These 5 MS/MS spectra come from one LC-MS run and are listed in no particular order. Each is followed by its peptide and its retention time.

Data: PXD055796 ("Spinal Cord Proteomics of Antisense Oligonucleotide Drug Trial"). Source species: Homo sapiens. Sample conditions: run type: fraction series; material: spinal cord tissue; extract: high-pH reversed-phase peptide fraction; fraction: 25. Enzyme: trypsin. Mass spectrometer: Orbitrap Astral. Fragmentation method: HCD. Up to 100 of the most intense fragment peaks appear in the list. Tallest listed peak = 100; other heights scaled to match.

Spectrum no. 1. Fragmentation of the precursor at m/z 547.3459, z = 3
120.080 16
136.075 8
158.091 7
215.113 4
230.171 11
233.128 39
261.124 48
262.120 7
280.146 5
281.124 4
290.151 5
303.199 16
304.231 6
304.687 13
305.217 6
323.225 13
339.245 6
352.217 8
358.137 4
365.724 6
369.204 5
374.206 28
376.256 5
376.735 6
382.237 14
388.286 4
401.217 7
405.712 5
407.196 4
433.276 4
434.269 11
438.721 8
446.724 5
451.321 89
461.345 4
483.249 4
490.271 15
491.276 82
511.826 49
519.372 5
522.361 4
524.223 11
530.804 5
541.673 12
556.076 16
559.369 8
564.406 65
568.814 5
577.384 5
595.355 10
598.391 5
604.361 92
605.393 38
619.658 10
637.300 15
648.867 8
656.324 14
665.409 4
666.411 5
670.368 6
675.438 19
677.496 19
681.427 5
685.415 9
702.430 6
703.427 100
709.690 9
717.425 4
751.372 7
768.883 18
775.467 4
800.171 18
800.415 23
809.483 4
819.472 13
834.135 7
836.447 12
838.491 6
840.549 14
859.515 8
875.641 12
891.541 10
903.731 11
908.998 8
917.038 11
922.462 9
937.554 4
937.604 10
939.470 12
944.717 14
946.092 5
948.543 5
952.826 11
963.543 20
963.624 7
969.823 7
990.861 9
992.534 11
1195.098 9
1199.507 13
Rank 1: (tmtpro)-ADLVPYLLK(tmtpro)
Certainty: 99%
Labelled peaks: 136.075 -> Imm-Y; 339.245 -> y3++; 374.206 -> int PYL; 376.256 -> b1; 451.321 -> y1; 491.276 -> b2; 541.673 -> prec-NH3+++; 564.406 -> y2; 604.361 -> b3; 675.438 -> a4; 677.496 -> y3; 685.415 -> b4-H2O; 703.427 -> b4; 840.549 -> y4; 937.604 -> y5; 963.543 -> b6
tR = 13.1 min

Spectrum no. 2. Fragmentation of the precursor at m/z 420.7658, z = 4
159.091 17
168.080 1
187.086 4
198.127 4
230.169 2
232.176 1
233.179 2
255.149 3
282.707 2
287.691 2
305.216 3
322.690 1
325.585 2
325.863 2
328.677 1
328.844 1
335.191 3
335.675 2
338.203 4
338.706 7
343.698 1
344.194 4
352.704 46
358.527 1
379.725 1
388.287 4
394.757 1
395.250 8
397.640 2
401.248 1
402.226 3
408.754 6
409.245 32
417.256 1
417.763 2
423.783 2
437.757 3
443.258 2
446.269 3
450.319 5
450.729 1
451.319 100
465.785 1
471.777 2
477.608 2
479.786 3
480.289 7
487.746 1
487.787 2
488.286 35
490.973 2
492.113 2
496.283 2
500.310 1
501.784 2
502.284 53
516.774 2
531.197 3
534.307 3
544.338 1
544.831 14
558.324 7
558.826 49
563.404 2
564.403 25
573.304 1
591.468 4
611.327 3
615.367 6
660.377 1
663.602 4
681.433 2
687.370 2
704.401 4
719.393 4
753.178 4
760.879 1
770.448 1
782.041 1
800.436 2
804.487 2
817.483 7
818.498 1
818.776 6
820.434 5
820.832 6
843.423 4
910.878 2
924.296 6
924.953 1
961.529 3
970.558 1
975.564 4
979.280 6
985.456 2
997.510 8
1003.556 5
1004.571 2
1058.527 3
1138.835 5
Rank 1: (tmtpro)-RNEIWLLK(tmtpro)
Certainty: 95%
Labelled peaks: 159.091 -> Imm-W; 282.707 -> y2++; 305.216 -> tag ion; 343.698 -> b3-H2O++; 344.194 -> b3-NH3++; 352.704 -> b3++; 409.245 -> b4++; 451.319 -> y1; 502.284 -> b5++; 544.338 -> y6-H2O++; 544.831 -> y6-NH3++; 558.826 -> b6++; 564.403 -> y2; 615.367 -> b7++; 687.370 -> b3-NH3; 704.401 -> b3; 817.483 -> b4; 975.564 -> a5; 1003.556 -> b5
tR = 7.7 min

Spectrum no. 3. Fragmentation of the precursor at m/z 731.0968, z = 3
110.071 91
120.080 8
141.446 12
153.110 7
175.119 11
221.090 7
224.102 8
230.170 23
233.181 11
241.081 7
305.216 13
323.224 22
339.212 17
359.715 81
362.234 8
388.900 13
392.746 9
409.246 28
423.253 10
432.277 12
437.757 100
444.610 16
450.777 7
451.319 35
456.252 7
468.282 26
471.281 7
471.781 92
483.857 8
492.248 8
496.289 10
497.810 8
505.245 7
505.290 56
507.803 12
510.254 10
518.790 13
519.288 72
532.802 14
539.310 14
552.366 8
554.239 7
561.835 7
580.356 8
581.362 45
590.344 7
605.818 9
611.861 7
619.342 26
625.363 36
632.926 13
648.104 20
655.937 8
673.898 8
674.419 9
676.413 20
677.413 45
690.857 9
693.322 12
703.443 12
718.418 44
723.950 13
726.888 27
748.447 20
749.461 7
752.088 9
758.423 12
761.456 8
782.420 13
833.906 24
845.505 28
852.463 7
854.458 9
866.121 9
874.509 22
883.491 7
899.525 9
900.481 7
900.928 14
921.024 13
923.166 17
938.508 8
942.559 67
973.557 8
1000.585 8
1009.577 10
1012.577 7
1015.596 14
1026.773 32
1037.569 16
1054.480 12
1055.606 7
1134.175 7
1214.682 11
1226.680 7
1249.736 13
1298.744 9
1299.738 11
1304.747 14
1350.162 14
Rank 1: (tmtpro)-YLHVGYIVPPAPEK(tmtpro)
Certainty: 99%
Labelled peaks: 110.071 -> Imm-H; 221.090 -> int GY; 305.216 -> tag ion; 339.212 -> y3++; 359.715 -> b3++; 409.246 -> b4++; 423.253 -> y5++; 437.757 -> b5++; 451.319 -> y1; 468.282 -> b1; 471.781 -> y6++; 519.288 -> b6++; 580.356 -> y2; 581.362 -> b2; 625.363 -> b8++; 673.898 -> b9++; 677.413 -> y3; 718.418 -> b3; 748.447 -> y4; 845.505 -> y5; 874.509 -> b5; 942.559 -> y6; 1009.577 -> a6; 1037.569 -> b6; 1249.736 -> b8; 1299.738 -> y9-H2O
tR = 9.0 min

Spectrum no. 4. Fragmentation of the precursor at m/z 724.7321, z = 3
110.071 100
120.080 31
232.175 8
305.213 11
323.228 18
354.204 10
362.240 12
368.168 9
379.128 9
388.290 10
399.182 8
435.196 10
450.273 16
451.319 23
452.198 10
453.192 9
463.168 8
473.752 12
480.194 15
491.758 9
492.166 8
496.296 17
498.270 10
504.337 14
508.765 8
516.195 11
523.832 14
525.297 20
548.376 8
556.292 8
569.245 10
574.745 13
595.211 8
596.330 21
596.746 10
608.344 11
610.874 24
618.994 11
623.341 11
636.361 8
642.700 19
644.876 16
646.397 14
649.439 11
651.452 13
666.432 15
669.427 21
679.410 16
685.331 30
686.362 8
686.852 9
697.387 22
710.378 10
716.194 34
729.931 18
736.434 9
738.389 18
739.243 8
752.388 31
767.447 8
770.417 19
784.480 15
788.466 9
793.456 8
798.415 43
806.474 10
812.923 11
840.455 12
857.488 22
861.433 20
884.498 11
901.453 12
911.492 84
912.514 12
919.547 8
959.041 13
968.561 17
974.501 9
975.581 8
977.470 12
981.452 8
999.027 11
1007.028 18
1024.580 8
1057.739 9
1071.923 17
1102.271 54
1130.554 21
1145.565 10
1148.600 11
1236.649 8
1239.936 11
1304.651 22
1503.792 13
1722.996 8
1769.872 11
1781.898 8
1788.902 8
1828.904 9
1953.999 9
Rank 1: (tmtpro)-GYC(cam)LIINNHNFAK(tmtpro)
Certainty: 99%
Labelled peaks: 110.071 -> Imm-H; 120.080 -> Imm-F; 305.213 -> tag ion; 362.240 -> b1; 451.319 -> y1; 480.194 -> int NNHN; 525.297 -> b2; 669.427 -> y3; 685.331 -> b3; 686.362 -> b9-H2O++; 686.852 -> b9-NH3++; 752.388 -> b10++; 770.417 -> a4; 798.415 -> b4; 861.433 -> b12++; 911.492 -> b5; 1024.580 -> b6; 1148.600 -> y7; 1503.792 -> b10
tR = 7.5 min

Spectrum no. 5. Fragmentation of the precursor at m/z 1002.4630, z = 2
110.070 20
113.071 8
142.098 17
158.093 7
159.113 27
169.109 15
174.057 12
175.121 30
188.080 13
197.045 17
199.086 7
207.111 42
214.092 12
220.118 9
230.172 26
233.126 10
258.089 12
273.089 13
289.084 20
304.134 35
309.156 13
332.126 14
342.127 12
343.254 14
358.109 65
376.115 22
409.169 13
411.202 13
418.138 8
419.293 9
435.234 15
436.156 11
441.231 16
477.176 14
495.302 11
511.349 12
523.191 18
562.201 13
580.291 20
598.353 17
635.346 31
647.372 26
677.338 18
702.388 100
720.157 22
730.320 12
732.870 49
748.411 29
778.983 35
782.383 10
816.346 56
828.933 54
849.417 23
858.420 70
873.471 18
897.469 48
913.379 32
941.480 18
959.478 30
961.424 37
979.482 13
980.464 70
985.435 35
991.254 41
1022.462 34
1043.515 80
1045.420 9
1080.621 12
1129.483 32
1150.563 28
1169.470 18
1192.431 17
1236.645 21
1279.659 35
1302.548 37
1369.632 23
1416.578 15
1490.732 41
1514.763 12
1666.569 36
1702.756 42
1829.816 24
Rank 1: (ac)-MDSFGQPRPEDNQSVVR
Certainty: 99%
Labelled peaks: 158.093 -> y1-NH3; 174.057 -> b1; 175.121 -> y1; 289.084 -> b2; 358.109 -> b3-H2O; 376.115 -> b3; 523.191 -> b4; 562.201 -> b5-H2O; 702.388 -> y6; 732.870 -> y13-NH3++; 816.346 -> b14++; 849.417 -> y15-H2O++; 858.420 -> y15++; 961.424 -> b8; 1043.515 -> y9; 1279.659 -> y11-NH3; 1302.548 -> b11; 1416.578 -> b12; 1829.816 -> b16
tR = 4.6 min